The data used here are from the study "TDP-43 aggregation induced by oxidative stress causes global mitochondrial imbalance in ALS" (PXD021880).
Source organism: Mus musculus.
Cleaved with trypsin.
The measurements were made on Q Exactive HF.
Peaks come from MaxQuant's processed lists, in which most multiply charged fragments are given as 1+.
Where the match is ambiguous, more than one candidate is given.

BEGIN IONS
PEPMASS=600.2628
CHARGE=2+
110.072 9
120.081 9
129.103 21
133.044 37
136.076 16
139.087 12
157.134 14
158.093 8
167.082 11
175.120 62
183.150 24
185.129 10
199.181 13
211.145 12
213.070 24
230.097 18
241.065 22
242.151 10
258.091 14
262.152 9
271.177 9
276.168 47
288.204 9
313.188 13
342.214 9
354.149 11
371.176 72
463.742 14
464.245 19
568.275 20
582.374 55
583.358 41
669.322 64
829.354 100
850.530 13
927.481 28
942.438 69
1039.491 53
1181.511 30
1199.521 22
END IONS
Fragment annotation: 175.12 y1+, 276.17 y2+, 568.28 y4+, 669.32 y5+, 829.35 y6+, 942.44 y7+, 1039.49 y8+, 258.09 b2+, 371.18 b3+, 158.09 y1-NH3+, 133.04 a1+, 230.10 a2+, 1199.52 parent+, 183.15 int(PL-CO), 211.15 int(PL), 136.08 immonium Y
Likeliest peptide: C[Carbamidomethyl]PLC[Carbamidomethyl]TYETR [very high]
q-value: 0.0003
Order not fixed by the main ion series: Y6-E7